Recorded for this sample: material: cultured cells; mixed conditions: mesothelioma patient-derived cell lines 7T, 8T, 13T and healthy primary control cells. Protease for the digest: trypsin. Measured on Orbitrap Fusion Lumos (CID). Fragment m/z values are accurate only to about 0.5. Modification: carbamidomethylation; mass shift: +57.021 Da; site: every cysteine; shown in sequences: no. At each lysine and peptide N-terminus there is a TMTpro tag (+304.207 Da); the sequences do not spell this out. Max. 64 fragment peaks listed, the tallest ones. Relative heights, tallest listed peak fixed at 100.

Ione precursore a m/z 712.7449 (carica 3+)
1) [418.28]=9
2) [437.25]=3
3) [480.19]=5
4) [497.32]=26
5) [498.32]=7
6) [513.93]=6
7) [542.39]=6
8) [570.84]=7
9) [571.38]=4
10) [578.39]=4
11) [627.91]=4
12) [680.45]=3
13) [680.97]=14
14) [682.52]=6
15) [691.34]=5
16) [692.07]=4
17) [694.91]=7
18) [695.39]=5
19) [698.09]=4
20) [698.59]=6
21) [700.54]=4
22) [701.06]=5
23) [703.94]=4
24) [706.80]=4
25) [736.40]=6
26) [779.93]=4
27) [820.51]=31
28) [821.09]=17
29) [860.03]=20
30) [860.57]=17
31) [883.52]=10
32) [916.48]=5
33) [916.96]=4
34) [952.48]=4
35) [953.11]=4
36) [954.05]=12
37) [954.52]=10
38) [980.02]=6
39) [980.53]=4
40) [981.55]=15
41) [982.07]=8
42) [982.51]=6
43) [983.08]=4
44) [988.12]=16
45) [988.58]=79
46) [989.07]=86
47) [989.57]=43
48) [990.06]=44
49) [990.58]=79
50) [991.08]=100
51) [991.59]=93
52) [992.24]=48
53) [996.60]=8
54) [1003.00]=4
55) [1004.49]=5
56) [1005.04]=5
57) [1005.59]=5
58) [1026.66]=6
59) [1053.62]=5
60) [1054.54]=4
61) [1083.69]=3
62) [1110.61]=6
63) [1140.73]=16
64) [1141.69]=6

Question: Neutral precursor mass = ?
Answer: 2135.213 Da; that is (m/z − 1.00728) times 3.

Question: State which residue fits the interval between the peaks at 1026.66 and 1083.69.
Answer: A residue mass of 57.02, that of glycine (G), matches the observed gap of 57.03.

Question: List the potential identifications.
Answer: {"LCGTFLGGPKPPQR": "firm"}

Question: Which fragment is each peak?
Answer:
b1: 418.28
y4: 497.32
y4+i: 498.32
y7^2: 542.39
y8^2: 570.84
b2: 578.39
y10^2: 701.06
b4: 736.40
b10^2: 820.51
y13^2 or b11-18^2: 860.03
b5: 883.52
b13^2: 981.55
b6: 996.60
y6: 1026.66
b7: 1053.62
b7+i: 1054.54
y7: 1083.69
b8: 1110.61
y8: 1140.73
y8+i: 1141.69

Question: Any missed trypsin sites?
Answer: None were missed.

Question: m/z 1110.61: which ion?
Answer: The peak at m/z 1110.61 belongs to b8, i.e. the first 8 residues (LCGTFLGG), charge 1+.

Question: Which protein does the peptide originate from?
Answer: Cathepsin B (CTSB, P07858), residues 58 to 71.